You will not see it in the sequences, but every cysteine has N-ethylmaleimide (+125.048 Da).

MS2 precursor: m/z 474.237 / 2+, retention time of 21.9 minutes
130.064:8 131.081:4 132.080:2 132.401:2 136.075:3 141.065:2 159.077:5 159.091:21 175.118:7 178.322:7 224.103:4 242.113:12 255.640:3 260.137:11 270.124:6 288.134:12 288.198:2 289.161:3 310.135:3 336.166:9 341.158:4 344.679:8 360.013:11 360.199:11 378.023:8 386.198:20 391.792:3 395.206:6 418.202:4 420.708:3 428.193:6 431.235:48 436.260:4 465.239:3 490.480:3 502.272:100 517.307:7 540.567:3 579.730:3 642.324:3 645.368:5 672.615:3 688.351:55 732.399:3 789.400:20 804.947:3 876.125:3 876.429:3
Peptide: ASTWAAANR (0.99)
Mods: none
Intensity explained: 77%
Cleavages seen: 8 of 8
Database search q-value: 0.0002
Stretches of unproven order: none
Assignments:
130.064 8 ?
131.081 4 a2
132.080 2 ?
132.401 2 ?
136.075 3 ?
141.065 2 b2-H2O
159.077 5 b2
159.091 21 imm. W
175.118 7 y1
178.322 7 ?
224.103 4 ?
242.113 12 b3-H2O
255.640 3 ?
260.137 11 internal-TW-CO
270.124 6 internal-TW-H2O
288.134 12 internal-TW
288.198 2 ?
289.161 3 y2
310.135 3 ?
336.166 9 y6-NH3++
341.158 4 ?
344.679 8 y6++
360.013 11 ?
360.199 11 y3
378.023 8 ?
386.198 20 y7-H2O++
391.792 3 ?
395.206 6 y7++
418.202 4 ?
420.708 3 ?
428.193 6 b4-H2O
431.235 48 y4
436.260 4 ?
465.239 3 ?
490.480 3 ?
502.272 100 y5
517.307 7 ?
540.567 3 ?
579.730 3 ?
642.324 3 ?
645.368 5 ?
672.615 3 ?
688.351 55 y6
732.399 3 ?
789.400 20 y7
804.947 3 ?
876.125 3 ?
876.429 3 y8

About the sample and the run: Species in the dataset: Yarrowia lipolytica and Rhodotorula toruloides. The sample: strain: IFO0880; material: cells; method: label-free data-dependent acquisition, Orbitrap Fusion Lumos. Proteins were cut into peptides with trypsin. Acquired with HCD fragmentation.